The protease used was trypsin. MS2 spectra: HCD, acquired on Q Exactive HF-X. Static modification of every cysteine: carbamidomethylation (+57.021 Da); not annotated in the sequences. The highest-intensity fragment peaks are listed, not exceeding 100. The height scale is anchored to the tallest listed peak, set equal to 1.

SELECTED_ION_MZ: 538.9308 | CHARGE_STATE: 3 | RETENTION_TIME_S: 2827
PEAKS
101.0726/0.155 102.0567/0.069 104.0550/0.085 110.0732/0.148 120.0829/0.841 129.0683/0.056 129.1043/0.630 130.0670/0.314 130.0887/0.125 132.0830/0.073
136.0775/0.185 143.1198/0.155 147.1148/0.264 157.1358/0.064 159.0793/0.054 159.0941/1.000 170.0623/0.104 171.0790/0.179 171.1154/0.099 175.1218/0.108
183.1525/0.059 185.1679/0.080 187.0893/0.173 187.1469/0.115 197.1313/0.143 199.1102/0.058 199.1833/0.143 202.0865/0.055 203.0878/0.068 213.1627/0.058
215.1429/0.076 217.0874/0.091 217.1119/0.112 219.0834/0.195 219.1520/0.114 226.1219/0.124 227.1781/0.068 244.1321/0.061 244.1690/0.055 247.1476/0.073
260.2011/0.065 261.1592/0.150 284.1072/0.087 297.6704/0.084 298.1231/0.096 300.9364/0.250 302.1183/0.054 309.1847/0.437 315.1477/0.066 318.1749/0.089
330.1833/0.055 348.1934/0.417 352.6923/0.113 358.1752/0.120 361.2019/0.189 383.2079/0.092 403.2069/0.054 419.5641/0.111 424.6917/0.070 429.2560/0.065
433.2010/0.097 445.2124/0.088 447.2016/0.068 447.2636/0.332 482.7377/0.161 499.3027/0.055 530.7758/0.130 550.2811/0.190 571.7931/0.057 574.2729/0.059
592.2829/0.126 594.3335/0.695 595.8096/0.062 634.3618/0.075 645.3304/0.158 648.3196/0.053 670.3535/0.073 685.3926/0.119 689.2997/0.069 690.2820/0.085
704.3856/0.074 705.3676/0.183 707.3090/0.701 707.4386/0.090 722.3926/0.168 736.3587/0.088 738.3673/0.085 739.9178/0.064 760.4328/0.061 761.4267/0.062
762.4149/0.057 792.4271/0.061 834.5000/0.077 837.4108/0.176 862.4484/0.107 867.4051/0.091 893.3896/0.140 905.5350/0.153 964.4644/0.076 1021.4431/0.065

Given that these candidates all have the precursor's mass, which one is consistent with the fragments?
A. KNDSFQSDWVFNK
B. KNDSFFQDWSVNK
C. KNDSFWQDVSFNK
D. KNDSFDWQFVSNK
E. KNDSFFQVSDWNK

D

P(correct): 99%
Annotation: 101.0726 imm Q | 120.0829 imm F | 129.1043 y(1)-H2O | 130.0887 y(1)-NH3 | 147.1148 y(1) | 159.0941 imm W | 171.0790 b(3)-NH3 2+ | 202.0865 internal-SN | 219.1520 internal-FV-CO | 226.1219 b(2)-NH3 | 244.1321 y(2)-NH3 | 247.1476 internal-FV | 261.1592 y(2) | 297.6704 y(5) 2+ | 302.1183 internal-DW | 315.1477 internal-WQ | 330.1833 a(3) | 348.1934 y(3) | 352.6923 y(6)-H2O 2+ | 358.1752 b(3) | 429.2560 y(4)-H2O | 445.2124 b(4) | 447.2016 b(7) 2+ | 447.2636 y(4) | 574.2729 b(5)-H2O | 592.2829 b(5) | 594.3335 y(5) | 689.2997 b(6)-H2O | 690.2820 b(6)-NH3 | 704.3856 y(6)-H2O | 705.3676 y(6)-NH3 | 707.3090 b(6) | 722.3926 y(6) | 893.3896 b(7) | 1021.4431 b(8)